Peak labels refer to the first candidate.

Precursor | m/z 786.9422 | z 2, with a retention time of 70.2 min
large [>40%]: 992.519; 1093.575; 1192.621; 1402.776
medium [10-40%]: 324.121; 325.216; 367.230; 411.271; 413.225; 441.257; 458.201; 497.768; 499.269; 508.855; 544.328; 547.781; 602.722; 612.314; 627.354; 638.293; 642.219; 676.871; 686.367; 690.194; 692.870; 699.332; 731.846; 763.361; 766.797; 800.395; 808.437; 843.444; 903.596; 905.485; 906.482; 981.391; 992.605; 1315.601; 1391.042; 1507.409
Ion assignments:
544.328  y4
808.437  y6 +YT
905.485  y7 +P
992.519  y8 +S
1093.575  y9 +T
1192.621  y10 +V
1402.776  y12 +PI
627.354  y5-H2O
499.269  internal-TIHF
612.314  internal-PYTIH
906.482  y7 isotope
Potential peptides:
#1 GIPIVTSPYTIHFK (99%)
Modifications: none
Chemical formula: C76H117N17O19
Error: -0.8 ppm
Intensity explained: 39%
Backbone bonds with an ion: 7 of 13
Observed mass: 1571.870 Da
Order taken from the database: G1-I2, P3-I4, Y9-T10, I11-K14

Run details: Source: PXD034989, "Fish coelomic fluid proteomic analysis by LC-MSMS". Digestion protease: trypsin. Data were collected on timsTOF Pro.